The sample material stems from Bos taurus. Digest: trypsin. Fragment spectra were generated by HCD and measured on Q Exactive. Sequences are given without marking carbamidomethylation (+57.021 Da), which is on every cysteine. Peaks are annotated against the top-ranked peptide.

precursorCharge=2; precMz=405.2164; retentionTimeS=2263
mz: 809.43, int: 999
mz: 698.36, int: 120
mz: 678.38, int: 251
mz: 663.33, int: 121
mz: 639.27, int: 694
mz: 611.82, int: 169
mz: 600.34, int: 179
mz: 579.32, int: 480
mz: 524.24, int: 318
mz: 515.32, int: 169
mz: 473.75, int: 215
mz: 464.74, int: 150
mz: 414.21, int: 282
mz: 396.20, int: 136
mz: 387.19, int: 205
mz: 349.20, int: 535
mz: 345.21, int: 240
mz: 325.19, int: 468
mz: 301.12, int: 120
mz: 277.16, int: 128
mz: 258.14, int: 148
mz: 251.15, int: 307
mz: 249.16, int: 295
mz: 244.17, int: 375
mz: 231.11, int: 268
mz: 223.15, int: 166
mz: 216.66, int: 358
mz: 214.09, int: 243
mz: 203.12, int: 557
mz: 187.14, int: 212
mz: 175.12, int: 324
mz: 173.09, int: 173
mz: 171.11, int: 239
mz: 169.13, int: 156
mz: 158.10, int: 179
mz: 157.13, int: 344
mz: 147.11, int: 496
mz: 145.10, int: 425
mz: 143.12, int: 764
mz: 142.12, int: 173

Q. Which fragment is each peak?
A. 147.11 y1; 579.32 y5; 678.38 y6; 231.11 b2; 663.33 b6; 203.12 a2; 809.43 precursor

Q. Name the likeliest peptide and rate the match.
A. MVMTSIK (0.95)

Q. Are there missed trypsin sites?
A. Zero missed sites.